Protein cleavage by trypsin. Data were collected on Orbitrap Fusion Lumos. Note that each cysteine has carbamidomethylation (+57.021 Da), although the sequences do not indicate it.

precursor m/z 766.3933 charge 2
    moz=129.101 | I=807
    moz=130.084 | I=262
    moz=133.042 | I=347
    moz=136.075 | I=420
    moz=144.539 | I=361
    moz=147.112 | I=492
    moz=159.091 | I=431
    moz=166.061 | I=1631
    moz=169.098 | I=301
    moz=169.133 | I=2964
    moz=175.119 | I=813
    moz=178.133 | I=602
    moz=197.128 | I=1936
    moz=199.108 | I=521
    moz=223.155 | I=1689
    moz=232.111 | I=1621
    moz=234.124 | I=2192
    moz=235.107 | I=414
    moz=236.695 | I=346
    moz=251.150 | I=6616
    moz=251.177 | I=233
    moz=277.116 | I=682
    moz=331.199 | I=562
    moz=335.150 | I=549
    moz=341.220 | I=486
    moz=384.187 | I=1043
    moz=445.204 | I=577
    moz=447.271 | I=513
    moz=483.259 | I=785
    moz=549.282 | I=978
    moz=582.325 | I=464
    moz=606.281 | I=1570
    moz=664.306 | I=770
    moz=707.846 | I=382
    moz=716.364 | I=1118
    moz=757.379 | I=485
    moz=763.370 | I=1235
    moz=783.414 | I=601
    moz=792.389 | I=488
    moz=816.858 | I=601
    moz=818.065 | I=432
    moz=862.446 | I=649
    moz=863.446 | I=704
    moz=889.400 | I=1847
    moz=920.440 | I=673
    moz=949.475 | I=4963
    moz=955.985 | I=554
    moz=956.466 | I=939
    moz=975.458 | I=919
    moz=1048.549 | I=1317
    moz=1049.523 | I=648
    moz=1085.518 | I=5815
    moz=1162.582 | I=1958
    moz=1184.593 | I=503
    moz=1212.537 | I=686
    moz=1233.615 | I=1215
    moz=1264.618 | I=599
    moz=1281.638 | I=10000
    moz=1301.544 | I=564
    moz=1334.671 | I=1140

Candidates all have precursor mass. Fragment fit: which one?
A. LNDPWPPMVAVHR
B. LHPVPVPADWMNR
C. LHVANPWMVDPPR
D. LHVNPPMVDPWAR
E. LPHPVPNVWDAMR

Best fit: B
Count of matched b and y ions: 1 for A, 9 for B, 5 for C, 3 for D and 2 for E.

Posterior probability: 0.99
Ion assignments:
* 159.091 = immonium W
* 169.098 = int PA
* 169.133 = int PV-CO
* 175.119 = y1
* 197.128 = int PV
* 223.155 = a2
* 251.150 = b2
* 445.204 = y7^2
* 447.271 = b4
* 606.281 = y4
* 889.400 = y7
* 1085.518 = y9
* 1184.593 = y10
* 1264.618 = y11-NH3
* 1281.638 = y11